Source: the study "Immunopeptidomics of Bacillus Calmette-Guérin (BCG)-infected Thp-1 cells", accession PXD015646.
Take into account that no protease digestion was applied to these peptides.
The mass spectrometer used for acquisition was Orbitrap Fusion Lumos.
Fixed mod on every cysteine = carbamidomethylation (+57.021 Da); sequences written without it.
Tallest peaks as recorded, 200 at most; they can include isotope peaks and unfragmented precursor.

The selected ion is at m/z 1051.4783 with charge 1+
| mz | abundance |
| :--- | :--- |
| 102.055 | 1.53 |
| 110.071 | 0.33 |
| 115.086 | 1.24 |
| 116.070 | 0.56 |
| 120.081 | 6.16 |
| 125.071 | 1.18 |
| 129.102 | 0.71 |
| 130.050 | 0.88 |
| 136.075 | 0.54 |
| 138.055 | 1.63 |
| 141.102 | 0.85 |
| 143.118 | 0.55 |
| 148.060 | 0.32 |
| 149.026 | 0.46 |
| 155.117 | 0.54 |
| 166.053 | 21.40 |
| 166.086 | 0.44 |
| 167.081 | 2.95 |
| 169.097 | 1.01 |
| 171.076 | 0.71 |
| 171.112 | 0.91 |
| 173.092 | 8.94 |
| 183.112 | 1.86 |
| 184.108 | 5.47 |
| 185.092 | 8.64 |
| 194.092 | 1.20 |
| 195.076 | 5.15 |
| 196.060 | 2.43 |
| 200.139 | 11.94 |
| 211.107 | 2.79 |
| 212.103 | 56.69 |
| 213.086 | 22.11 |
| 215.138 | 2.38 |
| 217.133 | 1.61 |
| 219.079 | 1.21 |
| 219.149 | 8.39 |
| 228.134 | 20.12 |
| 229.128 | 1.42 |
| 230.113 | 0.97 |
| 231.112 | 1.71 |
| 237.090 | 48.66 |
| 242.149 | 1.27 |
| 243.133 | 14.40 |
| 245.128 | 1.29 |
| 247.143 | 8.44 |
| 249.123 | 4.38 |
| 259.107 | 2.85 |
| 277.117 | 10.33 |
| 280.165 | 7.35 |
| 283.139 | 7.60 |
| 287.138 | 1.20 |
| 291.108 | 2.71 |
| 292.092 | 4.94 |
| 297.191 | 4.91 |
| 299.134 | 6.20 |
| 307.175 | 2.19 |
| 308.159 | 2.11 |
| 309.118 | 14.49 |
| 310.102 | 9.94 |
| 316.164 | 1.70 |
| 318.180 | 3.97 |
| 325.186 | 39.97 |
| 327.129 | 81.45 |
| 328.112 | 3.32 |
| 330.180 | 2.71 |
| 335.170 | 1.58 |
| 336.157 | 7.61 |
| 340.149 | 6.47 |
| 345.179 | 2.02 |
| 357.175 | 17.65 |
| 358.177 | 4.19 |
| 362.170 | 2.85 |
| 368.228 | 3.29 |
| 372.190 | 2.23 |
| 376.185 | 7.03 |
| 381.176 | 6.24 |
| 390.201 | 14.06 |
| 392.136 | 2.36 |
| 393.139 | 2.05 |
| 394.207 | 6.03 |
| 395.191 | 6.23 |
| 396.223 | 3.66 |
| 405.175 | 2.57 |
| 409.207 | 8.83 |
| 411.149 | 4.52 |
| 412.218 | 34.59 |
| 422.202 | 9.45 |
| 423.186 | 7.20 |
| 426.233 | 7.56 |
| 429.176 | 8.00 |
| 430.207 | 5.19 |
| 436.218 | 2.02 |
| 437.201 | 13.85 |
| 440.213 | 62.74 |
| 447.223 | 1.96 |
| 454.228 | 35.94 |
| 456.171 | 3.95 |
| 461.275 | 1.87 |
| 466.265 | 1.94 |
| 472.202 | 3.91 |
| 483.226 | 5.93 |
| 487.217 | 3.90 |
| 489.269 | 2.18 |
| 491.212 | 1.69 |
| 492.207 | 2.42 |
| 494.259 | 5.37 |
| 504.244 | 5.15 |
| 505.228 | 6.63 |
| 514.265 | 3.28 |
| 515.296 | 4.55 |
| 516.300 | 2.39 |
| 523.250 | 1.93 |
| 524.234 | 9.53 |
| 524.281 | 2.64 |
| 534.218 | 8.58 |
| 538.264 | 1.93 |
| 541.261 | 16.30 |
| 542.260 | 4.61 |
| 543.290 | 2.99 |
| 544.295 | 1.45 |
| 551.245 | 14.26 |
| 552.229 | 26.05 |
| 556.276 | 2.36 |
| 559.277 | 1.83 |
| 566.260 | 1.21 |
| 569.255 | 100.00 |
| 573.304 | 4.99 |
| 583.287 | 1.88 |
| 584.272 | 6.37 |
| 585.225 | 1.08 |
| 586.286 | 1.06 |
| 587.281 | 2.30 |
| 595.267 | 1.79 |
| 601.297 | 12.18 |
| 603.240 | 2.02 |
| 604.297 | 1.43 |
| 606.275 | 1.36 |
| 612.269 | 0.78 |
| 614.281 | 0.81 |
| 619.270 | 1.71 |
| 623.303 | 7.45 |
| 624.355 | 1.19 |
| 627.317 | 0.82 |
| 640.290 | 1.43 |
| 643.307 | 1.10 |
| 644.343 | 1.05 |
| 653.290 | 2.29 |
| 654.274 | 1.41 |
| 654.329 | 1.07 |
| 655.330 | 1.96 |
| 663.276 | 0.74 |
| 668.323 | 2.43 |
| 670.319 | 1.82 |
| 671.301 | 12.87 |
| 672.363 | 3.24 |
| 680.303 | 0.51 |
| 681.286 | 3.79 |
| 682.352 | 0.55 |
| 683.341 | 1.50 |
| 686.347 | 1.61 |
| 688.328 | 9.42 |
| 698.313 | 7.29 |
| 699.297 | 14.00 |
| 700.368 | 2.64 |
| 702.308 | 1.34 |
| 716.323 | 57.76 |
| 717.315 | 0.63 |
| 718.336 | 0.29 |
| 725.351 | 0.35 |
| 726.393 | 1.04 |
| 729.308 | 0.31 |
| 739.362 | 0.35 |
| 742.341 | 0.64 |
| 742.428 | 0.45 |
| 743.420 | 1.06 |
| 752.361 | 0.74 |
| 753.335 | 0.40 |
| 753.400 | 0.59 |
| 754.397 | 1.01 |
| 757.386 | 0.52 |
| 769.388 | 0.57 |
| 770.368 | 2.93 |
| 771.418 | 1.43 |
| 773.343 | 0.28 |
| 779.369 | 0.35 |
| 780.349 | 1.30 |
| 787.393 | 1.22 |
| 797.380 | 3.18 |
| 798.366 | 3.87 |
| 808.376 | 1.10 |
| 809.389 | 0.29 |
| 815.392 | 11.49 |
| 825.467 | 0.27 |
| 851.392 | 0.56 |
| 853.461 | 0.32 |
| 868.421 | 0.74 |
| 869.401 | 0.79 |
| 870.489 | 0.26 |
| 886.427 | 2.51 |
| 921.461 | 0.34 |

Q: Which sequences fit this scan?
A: DPNLEFVAM[+15.9949]
Confidence: firm, 99%

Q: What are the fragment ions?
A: immonium E (102.055), immonium F (120.081), int VA-CO (143.118), y1 (166.053), int VA (171.112), y2-CH4SO (173.092), int PN-CO (184.108), a2 (185.092), int NL-CO (200.139), int PN (212.103), b2 (213.086), int LE-CO (215.138), y2-H2O (219.079), int FV-CO (219.149), int NL (228.134), y2 (237.090), int LE (243.133), int FV (247.143), int EF-CO (249.123), int EF-H2O (259.107), int EF (277.117), a3 (299.134), int FVA (318.180), int PNL (325.186), b3 (327.129), y3 (336.157), int NLE (357.175), int EFV-H2O (358.177), int LEF-H2O (372.190), int EFV (376.185), int LEF (390.201), a4 (412.218), b4-H2O (422.202), b4-NH3 (423.186), b4 (440.213), int EFVA (447.223), int PNLE (454.228), y4 (483.226), int LEFV (489.269), int NLEF (504.244), a5 (541.261), a5 iso1 (542.260), b5-H2O (551.245), b5-NH3 (552.229), b5 (569.255), int PNLEF (601.297), y5 (612.269), a6 (688.328), b6-H2O (698.313), b6-NH3 (699.297), int PNLEFV (700.368), b6 (716.323), y6 (725.351), a7 (787.393), b7-H2O (797.380), b7-NH3 (798.366), b7 (815.392), b8-H2O (868.421), b8-NH3 (869.401), b8 (886.427)